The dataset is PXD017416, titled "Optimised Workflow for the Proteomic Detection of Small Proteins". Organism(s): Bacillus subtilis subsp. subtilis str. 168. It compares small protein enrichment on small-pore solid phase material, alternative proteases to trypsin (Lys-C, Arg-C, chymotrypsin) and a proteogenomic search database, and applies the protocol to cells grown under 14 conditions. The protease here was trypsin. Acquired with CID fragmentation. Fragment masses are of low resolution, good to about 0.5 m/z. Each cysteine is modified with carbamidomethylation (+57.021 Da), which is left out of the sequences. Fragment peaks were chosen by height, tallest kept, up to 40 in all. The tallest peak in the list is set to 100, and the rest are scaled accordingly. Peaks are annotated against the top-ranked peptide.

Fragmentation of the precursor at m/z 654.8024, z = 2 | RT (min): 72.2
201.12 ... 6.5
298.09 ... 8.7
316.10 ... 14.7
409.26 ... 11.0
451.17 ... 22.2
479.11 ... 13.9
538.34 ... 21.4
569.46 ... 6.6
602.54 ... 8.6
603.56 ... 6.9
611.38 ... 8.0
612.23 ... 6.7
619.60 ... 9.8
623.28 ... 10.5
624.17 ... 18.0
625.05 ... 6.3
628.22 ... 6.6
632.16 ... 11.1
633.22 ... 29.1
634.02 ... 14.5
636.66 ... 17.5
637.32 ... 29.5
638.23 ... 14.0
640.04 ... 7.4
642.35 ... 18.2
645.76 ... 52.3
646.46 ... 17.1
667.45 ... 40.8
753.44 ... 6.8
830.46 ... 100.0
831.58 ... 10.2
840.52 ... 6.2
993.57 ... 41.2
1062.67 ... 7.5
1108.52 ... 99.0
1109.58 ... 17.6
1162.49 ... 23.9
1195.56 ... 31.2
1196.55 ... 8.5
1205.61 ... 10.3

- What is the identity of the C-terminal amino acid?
  Lysine, symbol K.

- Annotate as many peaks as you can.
  201.12 -> b2, 298.09 -> b3-H2O, 316.10 -> b3, 409.26 -> y3, 451.17 -> a4, 479.11 -> b4, 538.34 -> y4, 642.35 -> b5, 645.76 -> p-H2O(2+), 667.45 -> y5, 753.44 -> b6-H2O, 830.46 -> y6, 831.58 -> y6 13C, 993.57 -> y7, 1108.52 -> y8, 1109.58 -> y8 13C, 1162.49 -> b9, 1195.56 -> y9, 1196.55 -> y9 13C

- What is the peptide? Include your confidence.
  LSDYYEEYVK
Assignment confidence: very strong

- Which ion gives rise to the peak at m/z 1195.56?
  What appears at m/z 1195.56 is y9, namely the last 9 residues (SDYYEEYVK), charge 1+.

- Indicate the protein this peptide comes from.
  Protein RocB (rocB, P39635), residues 338 to 347.